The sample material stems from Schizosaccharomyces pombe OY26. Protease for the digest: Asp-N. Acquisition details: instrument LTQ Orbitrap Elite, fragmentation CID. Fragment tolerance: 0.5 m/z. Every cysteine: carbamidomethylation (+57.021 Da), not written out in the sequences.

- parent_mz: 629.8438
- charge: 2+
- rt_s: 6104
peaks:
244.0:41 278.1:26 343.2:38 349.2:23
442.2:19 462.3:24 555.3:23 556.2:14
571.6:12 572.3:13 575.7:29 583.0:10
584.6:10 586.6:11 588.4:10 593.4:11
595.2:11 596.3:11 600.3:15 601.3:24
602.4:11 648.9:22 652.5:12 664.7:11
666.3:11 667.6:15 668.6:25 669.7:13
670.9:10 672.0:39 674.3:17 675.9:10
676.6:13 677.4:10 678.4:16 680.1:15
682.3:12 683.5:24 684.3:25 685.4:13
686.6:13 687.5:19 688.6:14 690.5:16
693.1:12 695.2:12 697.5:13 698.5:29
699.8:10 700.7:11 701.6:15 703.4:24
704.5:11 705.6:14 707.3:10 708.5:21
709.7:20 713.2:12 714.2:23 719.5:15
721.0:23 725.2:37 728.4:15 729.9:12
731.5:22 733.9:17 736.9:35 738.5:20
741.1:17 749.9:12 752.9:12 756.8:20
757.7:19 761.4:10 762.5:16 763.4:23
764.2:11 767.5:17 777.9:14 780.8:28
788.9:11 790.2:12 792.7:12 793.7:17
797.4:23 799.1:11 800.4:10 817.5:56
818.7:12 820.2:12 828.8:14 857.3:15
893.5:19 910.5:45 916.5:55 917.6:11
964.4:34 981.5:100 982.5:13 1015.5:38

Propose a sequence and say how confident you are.
DQVVNQLLAKM
Reliability: high, 99%

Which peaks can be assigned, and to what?
244.0 -> b2, 278.1 -> y2, 343.2 -> b3, 349.2 -> y3, 442.2 -> b4, 462.3 -> y4, 666.3 -> b6-H2O, 684.3 -> b6, 685.4 -> b6 iso1, 703.4 -> y6, 704.5 -> y6 iso1, 797.4 -> b7, 817.5 -> y7, 893.5 -> b8-NH3, 910.5 -> b8, 916.5 -> y8, 917.6 -> y8 iso1, 981.5 -> b9, 982.5 -> b9 iso1, 1015.5 -> y9

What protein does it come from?
Vesicular-fusion protein sec18 (sec18, Q9P7Q4), residues 399 to 409.

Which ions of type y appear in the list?
y2, y3, y4, y6, y7, y8 and y9.